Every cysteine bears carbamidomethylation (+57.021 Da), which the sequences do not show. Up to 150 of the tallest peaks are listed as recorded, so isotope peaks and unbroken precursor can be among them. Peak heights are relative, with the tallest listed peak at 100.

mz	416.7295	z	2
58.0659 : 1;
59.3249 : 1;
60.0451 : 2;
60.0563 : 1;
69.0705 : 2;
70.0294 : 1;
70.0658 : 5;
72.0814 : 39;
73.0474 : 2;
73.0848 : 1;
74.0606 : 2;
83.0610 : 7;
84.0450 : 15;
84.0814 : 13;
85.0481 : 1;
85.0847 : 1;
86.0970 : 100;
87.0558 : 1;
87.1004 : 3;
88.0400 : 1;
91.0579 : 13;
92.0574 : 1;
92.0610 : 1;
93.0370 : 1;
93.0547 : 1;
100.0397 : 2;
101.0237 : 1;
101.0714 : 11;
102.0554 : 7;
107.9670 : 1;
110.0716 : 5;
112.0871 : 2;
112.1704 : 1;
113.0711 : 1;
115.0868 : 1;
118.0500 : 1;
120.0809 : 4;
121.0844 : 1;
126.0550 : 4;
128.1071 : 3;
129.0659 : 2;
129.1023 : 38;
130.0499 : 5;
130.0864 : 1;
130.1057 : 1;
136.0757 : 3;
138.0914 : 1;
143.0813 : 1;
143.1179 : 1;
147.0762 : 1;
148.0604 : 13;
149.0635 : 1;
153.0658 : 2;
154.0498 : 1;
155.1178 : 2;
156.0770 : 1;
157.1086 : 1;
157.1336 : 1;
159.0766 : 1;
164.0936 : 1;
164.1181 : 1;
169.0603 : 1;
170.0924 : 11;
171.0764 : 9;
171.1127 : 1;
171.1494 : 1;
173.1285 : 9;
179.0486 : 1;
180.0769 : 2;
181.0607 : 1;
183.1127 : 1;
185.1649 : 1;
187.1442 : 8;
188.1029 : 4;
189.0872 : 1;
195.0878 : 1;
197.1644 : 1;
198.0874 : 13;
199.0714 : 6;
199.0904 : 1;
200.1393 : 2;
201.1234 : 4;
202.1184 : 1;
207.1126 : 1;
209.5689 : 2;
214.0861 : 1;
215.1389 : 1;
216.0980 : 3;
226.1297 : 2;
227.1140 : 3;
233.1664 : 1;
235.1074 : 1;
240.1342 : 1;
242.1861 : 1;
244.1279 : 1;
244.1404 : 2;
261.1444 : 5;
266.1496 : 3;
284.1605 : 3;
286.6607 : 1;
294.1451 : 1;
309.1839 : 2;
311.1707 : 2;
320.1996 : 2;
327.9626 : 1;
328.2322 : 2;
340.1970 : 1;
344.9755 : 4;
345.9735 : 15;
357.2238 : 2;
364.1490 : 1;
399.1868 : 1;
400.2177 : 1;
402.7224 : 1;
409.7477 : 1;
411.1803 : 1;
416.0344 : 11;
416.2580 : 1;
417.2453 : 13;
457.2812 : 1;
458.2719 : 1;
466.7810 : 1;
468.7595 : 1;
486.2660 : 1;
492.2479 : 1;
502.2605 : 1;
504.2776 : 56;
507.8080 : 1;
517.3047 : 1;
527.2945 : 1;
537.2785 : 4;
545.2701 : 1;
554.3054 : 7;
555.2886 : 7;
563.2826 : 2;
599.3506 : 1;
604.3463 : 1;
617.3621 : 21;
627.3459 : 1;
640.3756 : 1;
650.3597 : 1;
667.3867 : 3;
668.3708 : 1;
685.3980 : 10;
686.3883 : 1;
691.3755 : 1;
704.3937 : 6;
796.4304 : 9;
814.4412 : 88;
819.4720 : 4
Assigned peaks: y(1) +E 148.0604 | y(2) +L 261.1444 | y(4) +SR 504.2776 | y(5) +I 617.3621 | y(5)++ 309.1839 | y(6) +S 704.3937 | b(2) +QS 216.0980 | b(5)++ +ISR 286.6607 | b(6) +L 685.3980 | y(1)-H2O 130.0499 | y(3)-NH3 400.2177 | y(4)-H2O 486.2660 | y(4)-NH3++ 244.1279 | y(5)-H2O 599.3506 | y(6)-H2O 686.3883 | b(2)-H2O 198.0874 | b(2)-NH3 199.0714 | b(3)-H2O 311.1707 | b(4)-NH3 399.1868 | b(5)-H2O 554.3054 | b(5)-NH3 555.2886 | b(6)-H2O 667.3867 | b(6)-NH3 668.3708 | a(1) 101.0714 | a(2) 188.1029 | internal SI-CO 173.1285 | internal SI-H2O 183.1127 | internal SI 201.1234 | internal SR-H2O 226.1297 | internal SR 244.1404 | internal ISR 357.2238 | S immonium 60.0451 | E-H2O immonium 84.0450 | L/I immonium 86.0970 | E immonium 102.0554 | R-NH3 immonium 112.0871 | E-H2O immonium isotope 85.0481 | L/I immonium isotope 87.1004 | y(1) isotope 149.0635 | b(2)-H2O isotope 199.0904
Best match: QSISRLE
How sure: good, 85%
Formula: C34H61N11O13
Monoisotopic mass: 831.4450 Da
Explained intensity: 45%
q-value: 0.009
Protein match: Leucine-rich repeat flightless-interacting protein 2 (LRRFIP2, Q9Y608)
Location: 649-655
Species: Homo sapiens
Precursor neutral mass: 831.444 Da
Residues the ladder does not order: S4-R5

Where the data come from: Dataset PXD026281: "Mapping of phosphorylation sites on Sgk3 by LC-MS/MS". Sampled organism(s): Homo sapiens. The sample: strain: HEK 293T cells (expression host); material: purified recombinant Sgk3 protein; extract: GluC digest. Enzyme: Glu-C. The instrument in this experiment was Q Exactive. Fragment peaks have been charge-reduced to 1+ wherever their charge could be determined.